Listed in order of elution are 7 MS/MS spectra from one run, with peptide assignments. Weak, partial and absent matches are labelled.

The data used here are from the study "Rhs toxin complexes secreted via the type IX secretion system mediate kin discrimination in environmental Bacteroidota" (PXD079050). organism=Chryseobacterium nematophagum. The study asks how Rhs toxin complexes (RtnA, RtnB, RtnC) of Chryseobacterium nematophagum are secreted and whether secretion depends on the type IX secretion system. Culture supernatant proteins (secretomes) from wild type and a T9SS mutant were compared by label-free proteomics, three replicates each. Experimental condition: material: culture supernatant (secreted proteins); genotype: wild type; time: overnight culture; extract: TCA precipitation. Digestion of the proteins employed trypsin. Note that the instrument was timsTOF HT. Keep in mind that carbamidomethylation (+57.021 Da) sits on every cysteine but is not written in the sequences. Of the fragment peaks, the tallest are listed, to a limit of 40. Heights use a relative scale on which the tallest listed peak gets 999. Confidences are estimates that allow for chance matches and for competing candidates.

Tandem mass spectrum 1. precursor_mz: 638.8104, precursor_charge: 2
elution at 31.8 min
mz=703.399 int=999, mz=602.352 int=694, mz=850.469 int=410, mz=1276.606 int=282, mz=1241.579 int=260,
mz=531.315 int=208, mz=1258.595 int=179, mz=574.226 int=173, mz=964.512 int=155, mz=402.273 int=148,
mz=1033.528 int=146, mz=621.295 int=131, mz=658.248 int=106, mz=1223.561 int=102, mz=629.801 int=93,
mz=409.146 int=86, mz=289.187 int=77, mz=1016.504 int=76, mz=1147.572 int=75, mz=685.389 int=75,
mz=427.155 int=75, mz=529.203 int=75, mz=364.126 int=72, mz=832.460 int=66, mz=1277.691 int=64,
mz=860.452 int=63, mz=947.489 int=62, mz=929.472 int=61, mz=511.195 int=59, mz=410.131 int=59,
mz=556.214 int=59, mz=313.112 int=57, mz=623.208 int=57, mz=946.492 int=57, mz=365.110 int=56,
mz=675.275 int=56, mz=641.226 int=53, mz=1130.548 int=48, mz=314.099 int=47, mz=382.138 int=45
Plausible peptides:
- ENS(-18.01)NFTAELAAK	0.90
Modified residues: dehydration on S3; Calculated mass: 1275.6095 Da
Peaks accounted for: {"289.187": "y3", "313.112": "b3", "402.273": "y4", "409.146": "b4-H2O", "410.131": "b4-NH3", "427.155": "b4", "531.315": "y5", "556.214": "b5-H2O", "574.226": "b5", "602.352": "y6", "658.248": "b6-NH3", "675.275": "b6", "685.389": "y7-H2O", "703.399": "y7", "832.460": "y8-H2O", "850.469": "y8", "946.492": "y9-H2O", "947.489": "y9-NH3", "964.512": "y9", "1016.504": "y10-NH3", "1033.528": "y10", "1130.548": "y11-NH3", "1147.572": "y11"}

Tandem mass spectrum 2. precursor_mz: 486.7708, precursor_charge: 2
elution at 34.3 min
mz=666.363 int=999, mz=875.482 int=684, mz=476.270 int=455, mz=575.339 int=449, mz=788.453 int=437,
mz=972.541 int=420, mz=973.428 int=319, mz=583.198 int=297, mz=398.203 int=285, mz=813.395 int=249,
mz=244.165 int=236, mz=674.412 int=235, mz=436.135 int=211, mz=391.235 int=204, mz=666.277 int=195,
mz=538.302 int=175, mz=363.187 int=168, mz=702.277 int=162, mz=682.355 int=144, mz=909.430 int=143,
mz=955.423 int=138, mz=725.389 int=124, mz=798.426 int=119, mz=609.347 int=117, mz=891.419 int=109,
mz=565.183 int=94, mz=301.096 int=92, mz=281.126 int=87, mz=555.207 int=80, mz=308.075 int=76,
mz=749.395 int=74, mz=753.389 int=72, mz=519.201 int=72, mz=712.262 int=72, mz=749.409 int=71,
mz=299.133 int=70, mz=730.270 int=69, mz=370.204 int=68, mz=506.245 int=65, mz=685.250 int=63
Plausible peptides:
- PSNVVLDTK	0.99
Modified residues: none; Calculated mass: 971.5288 Da
Peaks accounted for: {"281.126": "b3-H2O", "299.133": "b3", "363.187": "y3", "398.203": "b4", "476.270": "y4", "575.339": "y5", "674.412": "y6", "725.389": "b7", "788.453": "y7", "875.482": "y8", "972.541": "precursor"}

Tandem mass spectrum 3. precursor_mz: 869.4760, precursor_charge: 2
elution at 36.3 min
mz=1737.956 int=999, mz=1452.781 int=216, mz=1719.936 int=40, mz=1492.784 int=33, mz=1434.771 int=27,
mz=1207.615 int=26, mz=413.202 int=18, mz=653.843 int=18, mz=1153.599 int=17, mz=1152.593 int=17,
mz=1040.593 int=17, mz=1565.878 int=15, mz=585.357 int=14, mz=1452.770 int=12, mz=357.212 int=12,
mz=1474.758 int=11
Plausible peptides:
- ATIPISDQGRNPIEVK	0.90
Modified residues: none; Calculated mass: 1736.9421 Da
Peaks accounted for: {"357.212": "y3-H2O", "413.202": "int. PISD", "585.357": "y5", "1040.593": "y9", "1153.599": "b11", "1434.771": "y13-H2O", "1452.781": "y13", "1474.758": "b14-H2O", "1492.784": "b14", "1565.878": "y14", "1737.956": "precursor"}

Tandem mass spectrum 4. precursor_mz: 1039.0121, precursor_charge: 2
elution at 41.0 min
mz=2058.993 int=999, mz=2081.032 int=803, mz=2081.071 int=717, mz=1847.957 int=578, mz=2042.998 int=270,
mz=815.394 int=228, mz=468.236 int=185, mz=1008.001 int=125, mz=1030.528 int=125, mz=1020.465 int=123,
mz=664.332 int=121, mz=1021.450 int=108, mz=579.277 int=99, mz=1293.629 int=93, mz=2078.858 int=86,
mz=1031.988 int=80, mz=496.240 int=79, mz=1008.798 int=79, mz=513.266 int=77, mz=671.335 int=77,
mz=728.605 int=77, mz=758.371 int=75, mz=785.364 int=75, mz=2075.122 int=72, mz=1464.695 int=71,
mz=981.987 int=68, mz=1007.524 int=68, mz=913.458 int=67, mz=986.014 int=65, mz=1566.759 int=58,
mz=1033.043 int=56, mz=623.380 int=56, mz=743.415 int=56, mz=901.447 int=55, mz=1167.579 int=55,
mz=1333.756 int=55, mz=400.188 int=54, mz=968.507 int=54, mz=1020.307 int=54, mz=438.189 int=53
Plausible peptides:
- NN(+0.98)GLLTYDEIKGSPYYTK	0.90
Modified residues: deamidation on N2; Calculated mass: 2076.0052 Da
Peaks accounted for: {"400.188": "b4", "496.240": "b5-NH3", "513.266": "b5", "671.335": "y5", "758.371": "y6", "815.394": "y7", "981.987": "y17++", "1021.450": "b9", "1847.957": "y16"}

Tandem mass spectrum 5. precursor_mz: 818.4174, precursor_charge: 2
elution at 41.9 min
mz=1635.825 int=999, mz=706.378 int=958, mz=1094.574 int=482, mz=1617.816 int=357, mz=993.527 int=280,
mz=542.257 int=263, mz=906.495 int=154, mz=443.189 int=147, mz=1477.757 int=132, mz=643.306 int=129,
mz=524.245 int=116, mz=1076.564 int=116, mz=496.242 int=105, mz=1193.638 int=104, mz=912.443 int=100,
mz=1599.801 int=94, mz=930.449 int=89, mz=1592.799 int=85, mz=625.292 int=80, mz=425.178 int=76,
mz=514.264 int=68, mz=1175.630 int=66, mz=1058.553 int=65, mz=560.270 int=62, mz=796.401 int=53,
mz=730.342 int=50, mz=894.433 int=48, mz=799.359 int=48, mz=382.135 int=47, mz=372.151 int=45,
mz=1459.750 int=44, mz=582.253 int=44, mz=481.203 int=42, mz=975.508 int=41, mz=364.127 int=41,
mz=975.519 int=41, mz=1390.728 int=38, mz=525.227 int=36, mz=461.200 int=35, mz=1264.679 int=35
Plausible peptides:
- GTSGS(-18.01)AVTSSIPLSDFK	0.50
- GTS(-18.01)GSAVTSSIPLSDFK	0.35
Peaks accounted for (first sequence): {"372.151": "b5", "425.178": "b6-H2O", "443.189": "b6", "496.242": "y4", "514.264": "a7", "524.245": "b7-H2O", "542.257": "b7", "560.270": "int. PLSDF", "625.292": "b8-H2O", "643.306": "b8", "706.378": "y6", "730.342": "b9", "799.359": "b10-H2O", "906.495": "y8", "912.443": "b11-H2O", "930.449": "b11", "975.519": "y9-H2O", "993.527": "y9", "1076.564": "y10-H2O", "1094.574": "y10", "1175.630": "y11-H2O", "1193.638": "y11", "1264.679": "y12", "1390.728": "y14", "1459.750": "y15-H2O", "1477.757": "y15", "1635.825": "precursor"}

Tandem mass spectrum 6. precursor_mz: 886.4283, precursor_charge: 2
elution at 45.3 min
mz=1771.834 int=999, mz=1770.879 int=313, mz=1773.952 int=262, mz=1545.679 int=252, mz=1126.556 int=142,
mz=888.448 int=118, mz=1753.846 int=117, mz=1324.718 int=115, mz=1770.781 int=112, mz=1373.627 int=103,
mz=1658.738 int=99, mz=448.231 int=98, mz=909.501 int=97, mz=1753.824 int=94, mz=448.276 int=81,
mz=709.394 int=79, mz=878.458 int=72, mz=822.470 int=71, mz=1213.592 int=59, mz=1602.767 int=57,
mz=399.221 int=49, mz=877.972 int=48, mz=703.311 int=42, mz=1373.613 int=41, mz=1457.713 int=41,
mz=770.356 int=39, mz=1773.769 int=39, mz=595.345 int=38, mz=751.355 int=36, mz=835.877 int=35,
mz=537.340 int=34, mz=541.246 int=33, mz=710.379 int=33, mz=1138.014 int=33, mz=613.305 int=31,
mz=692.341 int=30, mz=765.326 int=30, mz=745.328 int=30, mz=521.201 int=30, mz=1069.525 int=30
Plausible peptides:
- LLGN(+0.98)CSGCSLNFSTLK	0.98
Modified residues: deamidation on N4; Calculated mass: 1770.8281 Da
Peaks accounted for: {"399.221": "b4", "448.276": "y4", "541.246": "b5-H2O", "595.345": "y5", "703.311": "b7", "709.394": "y6", "822.470": "y7", "909.501": "y8", "1069.525": "y9", "1126.556": "y10", "1213.592": "y11", "1373.613": "y12", "1545.679": "y14", "1658.738": "y15", "1771.834": "precursor"}

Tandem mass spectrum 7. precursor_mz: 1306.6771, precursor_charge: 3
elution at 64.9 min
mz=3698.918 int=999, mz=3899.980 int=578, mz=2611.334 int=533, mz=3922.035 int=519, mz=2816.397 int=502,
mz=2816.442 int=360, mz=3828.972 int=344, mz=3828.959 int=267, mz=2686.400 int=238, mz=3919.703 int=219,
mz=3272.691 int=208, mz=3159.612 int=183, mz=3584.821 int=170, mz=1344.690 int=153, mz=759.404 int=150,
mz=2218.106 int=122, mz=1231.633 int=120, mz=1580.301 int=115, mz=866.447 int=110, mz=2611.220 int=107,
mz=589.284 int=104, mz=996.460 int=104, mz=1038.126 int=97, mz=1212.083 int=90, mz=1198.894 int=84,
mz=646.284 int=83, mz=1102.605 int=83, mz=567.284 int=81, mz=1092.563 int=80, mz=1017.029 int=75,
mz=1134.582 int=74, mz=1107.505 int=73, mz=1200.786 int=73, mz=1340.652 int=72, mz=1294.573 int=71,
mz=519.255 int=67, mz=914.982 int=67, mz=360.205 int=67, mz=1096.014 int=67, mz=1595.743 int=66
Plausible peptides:
- RVLNALQQNIANYEQQ(+0.98)FGEIKEVEPFVLGASNVQA	0.10
- RVLNALQQNIANYEQ(+0.98)QFGEIKEVEPFVLGASNVQA	0.10
- RVLNALQ(+0.98)QNIANYEQQFGEIKEVEPFVLGASNVQA	0.10
- RVLNALQQ(+0.98)NIANYEQQFGEIKEVEPFVLGASNVQA	0.10
Peaks accounted for (first sequence): {"589.284": "y6", "759.404": "y8", "1102.605": "y11", "1231.633": "y12", "1340.652": "y24-NH3++", "1580.301": "b27++", "2218.106": "b19", "2816.442": "b24", "3159.612": "b27", "3272.691": "b28", "3584.821": "b32-NH3", "3828.959": "b34"}